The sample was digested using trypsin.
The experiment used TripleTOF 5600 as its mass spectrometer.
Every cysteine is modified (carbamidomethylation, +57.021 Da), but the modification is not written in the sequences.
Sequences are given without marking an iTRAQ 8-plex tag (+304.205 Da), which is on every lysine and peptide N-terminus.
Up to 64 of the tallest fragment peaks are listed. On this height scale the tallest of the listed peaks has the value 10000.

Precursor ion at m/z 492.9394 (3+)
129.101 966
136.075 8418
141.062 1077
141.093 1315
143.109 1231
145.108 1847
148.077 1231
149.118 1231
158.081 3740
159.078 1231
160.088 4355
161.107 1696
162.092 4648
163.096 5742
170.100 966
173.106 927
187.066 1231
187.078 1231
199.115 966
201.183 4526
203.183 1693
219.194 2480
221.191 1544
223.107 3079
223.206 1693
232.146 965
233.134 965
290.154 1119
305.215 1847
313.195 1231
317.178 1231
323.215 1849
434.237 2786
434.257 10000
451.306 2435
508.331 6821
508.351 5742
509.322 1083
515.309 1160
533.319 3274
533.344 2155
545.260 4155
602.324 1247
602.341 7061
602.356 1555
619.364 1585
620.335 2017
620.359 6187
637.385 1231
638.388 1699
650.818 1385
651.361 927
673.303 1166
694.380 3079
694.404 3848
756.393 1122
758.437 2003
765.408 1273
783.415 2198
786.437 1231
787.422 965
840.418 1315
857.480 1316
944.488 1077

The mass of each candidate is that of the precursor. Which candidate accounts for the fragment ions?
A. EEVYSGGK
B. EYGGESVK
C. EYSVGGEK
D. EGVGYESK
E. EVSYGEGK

Best fit: E

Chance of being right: 99%
Marked peaks: b(1) at 434.257, imm. Y at 136.075, b(3)-H2O at 602.341, y(2) at 508.331, b(3) at 620.359, y(4) at 694.404, b(2) at 533.319, b(4) at 783.415, cleaved tag at 305.215, y(3)-H2O at 619.364, y(5) at 857.480, b(4)-H2O at 765.408, y(3) at 637.385, b(2)-H2O at 515.309, y(6) at 944.488